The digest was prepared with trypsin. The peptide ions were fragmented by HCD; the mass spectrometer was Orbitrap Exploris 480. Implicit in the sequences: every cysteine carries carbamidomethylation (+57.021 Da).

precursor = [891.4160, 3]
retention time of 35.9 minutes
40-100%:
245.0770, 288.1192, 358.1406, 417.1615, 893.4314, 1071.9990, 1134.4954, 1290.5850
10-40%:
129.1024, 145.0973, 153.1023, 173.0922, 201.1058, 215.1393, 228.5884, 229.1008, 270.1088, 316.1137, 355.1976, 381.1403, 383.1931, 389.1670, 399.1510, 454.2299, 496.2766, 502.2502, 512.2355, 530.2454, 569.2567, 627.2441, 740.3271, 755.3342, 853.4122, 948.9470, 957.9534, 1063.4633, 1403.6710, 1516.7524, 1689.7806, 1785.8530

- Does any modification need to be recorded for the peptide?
  No, nothing to report.

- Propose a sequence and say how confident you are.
  TADEIPMEPGDIIGVAGNHWDGYSK
Reliability: 0.99

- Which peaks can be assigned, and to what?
  * 454.2299 = y4
* 569.2567 = y5
* 755.3342 = y6
* 1063.4633 = y9
* 1134.4954 = y10
* 1290.5850 = y12
* 1403.6710 = y13
* 1516.7524 = y14
* 1785.8530 = y17
* 893.4314 = y17++
* 957.9534 = y18++
* 1071.9990 = y20++
* 173.0922 = b2
* 288.1192 = b3
* 417.1615 = b4
* 530.2454 = b5
* 129.1024 = y1-H2O
* 948.9470 = y18-H2O++
* 270.1088 = b3-H2O
* 399.1510 = b4-H2O
* 512.2355 = b5-H2O
* 740.3271 = b7-H2O
* 145.0973 = a2
* 389.1670 = a4
* 502.2502 = a5
* 201.1058 = internal-PM-CO
* 229.1008 = internal-PM
* 245.0770 = internal-DE
* 316.1137 = internal-ADE
* 358.1406 = internal-PME
* 383.1931 = internal-PGDI
* 496.2766 = internal-PGDII
* 627.2441 = internal-PMEPGD